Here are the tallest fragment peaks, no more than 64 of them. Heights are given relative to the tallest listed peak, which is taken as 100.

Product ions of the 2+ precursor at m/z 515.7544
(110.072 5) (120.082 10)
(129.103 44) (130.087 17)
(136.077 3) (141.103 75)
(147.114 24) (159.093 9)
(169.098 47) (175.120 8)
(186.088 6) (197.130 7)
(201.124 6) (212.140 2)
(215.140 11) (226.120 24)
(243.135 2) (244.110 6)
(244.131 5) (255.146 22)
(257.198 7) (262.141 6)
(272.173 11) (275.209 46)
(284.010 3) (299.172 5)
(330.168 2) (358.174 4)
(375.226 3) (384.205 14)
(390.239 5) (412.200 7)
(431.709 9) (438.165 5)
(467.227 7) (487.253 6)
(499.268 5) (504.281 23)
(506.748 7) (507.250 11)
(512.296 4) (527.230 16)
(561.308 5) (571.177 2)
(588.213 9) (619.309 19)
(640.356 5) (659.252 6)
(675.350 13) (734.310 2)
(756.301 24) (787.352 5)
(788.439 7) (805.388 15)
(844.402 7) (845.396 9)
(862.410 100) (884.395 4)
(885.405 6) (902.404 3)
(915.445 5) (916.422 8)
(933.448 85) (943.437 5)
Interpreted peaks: 147.114 y1, 275.209 y2, 390.239 y3, 504.281 y4, 619.309 y5, 805.388 y6, 862.410 y7, 431.709 y7++, 933.448 y8, 467.227 y8++, 169.098 b2, 226.120 b3, 412.200 b4, 527.230 b5, 756.301 b7, 884.395 b8, 129.103 y1-H2O, 130.087 y1-NH3, 257.198 y2-H2O, 487.253 y4-NH3, 244.131 y4-NH3++, 844.402 y7-H2O, 915.445 y8-H2O, 916.422 y8-NH3, 141.103 a2, 384.205 a4, 506.748 p-H2O++, 244.110 internal-GW, 358.174 internal-NDK, 159.093 immonium W
Call: PAGWDNDKK, probability 0.99
Molecular formula: C45H67N13O15; Calculated monoisotopic mass: 1029.4880 Da; Precursor mass error: +6.1 ppm; Explained intensity: 76%; Taxon: Homo sapiens; Measured neutral mass: 1029.494 Da; Order not shown by the fragments: none

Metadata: Sample organism: Homo sapiens. Spectra were acquired by HCD fragmentation.